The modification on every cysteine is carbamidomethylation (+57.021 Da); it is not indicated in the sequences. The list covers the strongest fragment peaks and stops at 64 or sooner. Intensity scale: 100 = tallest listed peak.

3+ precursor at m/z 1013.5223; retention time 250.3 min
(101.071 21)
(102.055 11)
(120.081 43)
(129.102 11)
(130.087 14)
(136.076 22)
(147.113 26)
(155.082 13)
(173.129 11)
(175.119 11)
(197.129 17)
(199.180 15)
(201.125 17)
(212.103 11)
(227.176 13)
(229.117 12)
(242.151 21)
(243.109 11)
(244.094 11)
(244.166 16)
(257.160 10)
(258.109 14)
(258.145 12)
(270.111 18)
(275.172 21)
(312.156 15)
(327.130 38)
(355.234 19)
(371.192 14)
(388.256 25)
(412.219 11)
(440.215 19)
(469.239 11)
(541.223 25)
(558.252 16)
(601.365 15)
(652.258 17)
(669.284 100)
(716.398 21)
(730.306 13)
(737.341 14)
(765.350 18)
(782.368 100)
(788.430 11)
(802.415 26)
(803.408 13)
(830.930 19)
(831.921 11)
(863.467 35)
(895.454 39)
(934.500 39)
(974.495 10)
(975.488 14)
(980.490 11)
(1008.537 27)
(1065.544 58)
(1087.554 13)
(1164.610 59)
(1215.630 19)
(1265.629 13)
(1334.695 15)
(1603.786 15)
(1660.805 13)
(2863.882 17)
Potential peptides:
#1 (pyro)-QISDNQILLQELGPGDGIVMAFDNVLQK (confidence 99%)
Elemental formula: C134H216N34O44S; Calculated monoisotopic mass: 3037.5430 Da; Error: +0.7 ppm; Matched intensity: 79%; Backbone bonds with an ion: 19 of 27; Organism: Homo sapiens; Precursor neutral mass: 3037.545 Da; Stretches of unproven order: Q1-S3, D4-N5, Q10-E11, P14-I18
Assigned peaks: 101.071 -> Imm-Q, 102.055 -> Imm-E, 120.081 -> Imm-F, 129.102 -> y1-H2O, 130.087 -> y1-NH3, 147.113 -> y1, 155.082 -> internal GP, 173.129 -> internal IS-CO, 197.129 -> a2, 199.180 -> internal IL-CO, 201.125 -> internal IS, 212.103 -> internal GPG, 227.176 -> internal IL, 242.151 -> internal QI, 243.109 -> internal NQ, 244.166 -> y4^2+, 257.160 -> y2-H2O, 258.109 -> internal QE, 258.145 -> y2-NH3, 270.111 -> internal PGD, 275.172 -> y2, 312.156 -> b3, 327.130 -> internal GPGD, 355.234 -> internal QIL, 371.192 -> internal LQE, 388.256 -> y3, 440.215 -> internal PGDGI, 541.223 -> b5, 601.365 -> y5, 652.258 -> b6-NH3, 669.284 -> b6, 716.398 -> y6, 765.350 -> b7-NH3, 782.368 -> b7, 802.415 -> y15^2+, 830.930 -> y16^2+, 863.467 -> y7, 895.454 -> b8, 934.500 -> y8, 1008.537 -> b9, 1065.544 -> y9, 1164.610 -> y10, 1265.629 -> b11

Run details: Biological source: Homo sapiens. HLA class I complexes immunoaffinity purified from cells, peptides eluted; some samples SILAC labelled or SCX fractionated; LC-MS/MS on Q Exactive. The sample: material: cells; extract: HLA class I bound peptides (immunoprecipitation); fraction: SCX fraction 1. How were the ions fragmented? By HCD.